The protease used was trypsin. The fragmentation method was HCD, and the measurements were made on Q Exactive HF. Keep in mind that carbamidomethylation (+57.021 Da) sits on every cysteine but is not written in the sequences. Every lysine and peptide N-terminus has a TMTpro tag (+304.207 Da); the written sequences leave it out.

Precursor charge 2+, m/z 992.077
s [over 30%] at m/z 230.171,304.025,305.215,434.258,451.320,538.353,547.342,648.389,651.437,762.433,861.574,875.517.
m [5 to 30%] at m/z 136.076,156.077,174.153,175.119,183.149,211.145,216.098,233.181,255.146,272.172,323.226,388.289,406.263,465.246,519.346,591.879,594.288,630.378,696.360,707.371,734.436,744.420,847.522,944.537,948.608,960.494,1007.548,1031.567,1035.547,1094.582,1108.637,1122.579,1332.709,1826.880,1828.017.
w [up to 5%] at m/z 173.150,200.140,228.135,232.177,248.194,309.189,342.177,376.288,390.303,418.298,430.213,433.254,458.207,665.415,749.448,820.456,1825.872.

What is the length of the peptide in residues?
Residue count: 12.

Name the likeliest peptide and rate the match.
#1 ELTNICSPIISK: very high, 99%

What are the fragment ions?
[(183.149, "internal PI-CO"), (200.140, "internal NI-CO"), (211.145, "internal PI"), (216.098, "internal TN"), (228.135, "internal NI"), (305.215, "tag ion"), (406.263, "a1"), (434.258, "b1"), (451.320, "y1"), (458.207, "internal ICSP"), (519.346, "a2"), (538.353, "y2"), (547.342, "b2"), (630.378, "b3-H2O"), (648.389, "b3"), (651.437, "y3"), (734.436, "a4"), (744.420, "b4-H2O"), (762.433, "b4"), (847.522, "a5"), (861.574, "y5"), (875.517, "b5"), (948.608, "y6"), (1007.548, "a6"), (1035.547, "b6"), (1094.582, "a7"), (1108.637, "y7"), (1122.579, "b7"), (1332.709, "b9")]

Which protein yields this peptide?
Heat shock 70 kDa protein 4 (Hspa4, O88600), residues 774 to 785.